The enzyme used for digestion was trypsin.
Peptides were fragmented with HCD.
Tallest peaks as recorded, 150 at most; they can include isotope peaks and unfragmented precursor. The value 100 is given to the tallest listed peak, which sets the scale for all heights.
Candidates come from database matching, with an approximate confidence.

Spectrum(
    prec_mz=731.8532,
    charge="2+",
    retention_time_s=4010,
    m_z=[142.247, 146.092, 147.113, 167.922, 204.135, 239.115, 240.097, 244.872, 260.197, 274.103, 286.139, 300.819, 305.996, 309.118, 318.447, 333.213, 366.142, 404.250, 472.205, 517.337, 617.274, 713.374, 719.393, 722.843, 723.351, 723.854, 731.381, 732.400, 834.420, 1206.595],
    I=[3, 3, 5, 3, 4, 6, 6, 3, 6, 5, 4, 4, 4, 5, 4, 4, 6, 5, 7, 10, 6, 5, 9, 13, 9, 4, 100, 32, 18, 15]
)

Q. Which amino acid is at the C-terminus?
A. It is lysine (K).

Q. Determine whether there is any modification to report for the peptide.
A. Yes, the peptide bears deamidation on N9.

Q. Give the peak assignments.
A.
  147.113 y(1) +K
  333.213 y(3) +SV
  404.250 y(4) +A
  517.337 y(5) +L
  719.393 y(7) +SN(deam)
  834.420 y(8) +D
  239.115 b(2)-H2O
  240.097 b(2)-NH3
  722.843 parent-H2O^2
  274.103 int(SGE)
  286.139 int(GEV)
  723.351 parent-H2O^2 iso1
  723.854 parent-H2O^2 iso2

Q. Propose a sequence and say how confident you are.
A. QQSGEVDSN(deam)LASVK
Posterior probability: 0.98